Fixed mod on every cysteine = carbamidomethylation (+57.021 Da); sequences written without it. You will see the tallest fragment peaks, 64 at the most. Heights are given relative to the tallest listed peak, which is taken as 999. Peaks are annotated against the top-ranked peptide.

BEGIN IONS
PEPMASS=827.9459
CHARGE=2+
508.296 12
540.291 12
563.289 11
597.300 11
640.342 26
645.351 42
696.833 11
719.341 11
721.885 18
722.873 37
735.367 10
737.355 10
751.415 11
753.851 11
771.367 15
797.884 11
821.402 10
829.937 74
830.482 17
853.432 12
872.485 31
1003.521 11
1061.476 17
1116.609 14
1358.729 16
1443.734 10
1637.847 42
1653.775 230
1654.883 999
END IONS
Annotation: y4 at 508.296, y5 +H at 645.351, y7 +NI at 872.485, y8 +M at 1003.521, y9 +L at 1116.609, y10²⁺ +Y at 640.342, y11²⁺ +Y at 721.885, prec at 1654.883
Ranking:
1. IVYYLMNIHVHPR [90%]
Formula: C78H119N21O17S
Calculated mass: 1653.8814 Da
Precursor mass error: -2.5 ppm
Intensity explained: 66%
Cleavages seen: 7 of 12
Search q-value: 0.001
Neutral mass: 1653.877 Da
Residues the ladder does not order: I1-V2, N7-I8, V10-R13

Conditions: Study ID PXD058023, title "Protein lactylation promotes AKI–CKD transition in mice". The sample under study is from Mus musculus. Conditions of this sample: material: kidney. Protease: trypsin. Tandem mass spectra were obtained on timsTOF Pro. Fragment peaks have been charge-reduced to 1+ wherever their charge could be determined.